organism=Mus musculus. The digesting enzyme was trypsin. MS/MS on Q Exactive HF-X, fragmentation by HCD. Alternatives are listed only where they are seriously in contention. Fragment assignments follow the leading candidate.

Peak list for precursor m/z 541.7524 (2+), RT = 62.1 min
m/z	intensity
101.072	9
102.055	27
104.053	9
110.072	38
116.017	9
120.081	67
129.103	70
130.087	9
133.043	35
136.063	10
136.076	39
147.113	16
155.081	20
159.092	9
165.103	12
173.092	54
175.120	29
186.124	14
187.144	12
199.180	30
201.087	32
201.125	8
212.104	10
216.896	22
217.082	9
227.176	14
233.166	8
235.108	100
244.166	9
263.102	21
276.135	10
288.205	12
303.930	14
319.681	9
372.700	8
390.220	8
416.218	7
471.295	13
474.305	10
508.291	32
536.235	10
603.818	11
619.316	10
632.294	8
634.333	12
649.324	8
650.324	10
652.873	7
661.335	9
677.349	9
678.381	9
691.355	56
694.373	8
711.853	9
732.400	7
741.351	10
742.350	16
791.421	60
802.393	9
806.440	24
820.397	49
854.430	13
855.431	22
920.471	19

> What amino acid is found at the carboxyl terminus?
The residue is arginine (R).

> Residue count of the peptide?
9 residues in total.

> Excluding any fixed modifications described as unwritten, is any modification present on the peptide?
Yes, specifically carbamidomethylation on C5.

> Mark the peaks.
175.120 is y1 | 288.205 is y2 | 474.305 is y4 | 634.333 is y5 | 691.355 is y6 | 820.397 is y7 | 263.102 is b2 | 802.393 is y7-18 | 235.108 is a2 | 102.055 is imm(E) | 120.081 is imm(F) | 133.043 is imm(C(cam))

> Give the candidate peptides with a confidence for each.
DFEGC(+57.02)SVLR, very high

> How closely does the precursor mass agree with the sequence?
The calculated m/z comes out at 541.7504, for an error of +3.7 ppm.

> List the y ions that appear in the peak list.
y1, y2, y4, y5, y6 and y7.

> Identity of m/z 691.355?
m/z 691.355 is identified as y6, representing the last 6 residues (GCSVLR), charge 1+.

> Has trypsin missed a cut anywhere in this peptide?
No, none.